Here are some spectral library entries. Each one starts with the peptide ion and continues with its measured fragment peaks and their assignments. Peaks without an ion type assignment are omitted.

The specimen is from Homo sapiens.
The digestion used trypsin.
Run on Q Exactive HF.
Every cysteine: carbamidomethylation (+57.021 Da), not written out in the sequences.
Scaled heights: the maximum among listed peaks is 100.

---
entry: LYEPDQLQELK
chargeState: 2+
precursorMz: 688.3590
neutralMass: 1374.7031
mz: [147.113,249.160,260.196,277.155,341.144,357.176,454.227,500.272,517.300,582.291,630.385,711.330,758.446,873.469,970.520,1081.549,1099.561]
ab: [25,100,16,42,18,18,8,8,14,9,12,11,11,13,74,15,16]
label: ["y1","a2","y2","b2","internal PDQ","internal DQL","internal PDQL","y4-NH3","y4","internal PDQLQ","y5","internal PDQLQE","y6","y7","y8","y9-H2O","y9"]
Chance of being right: 0.99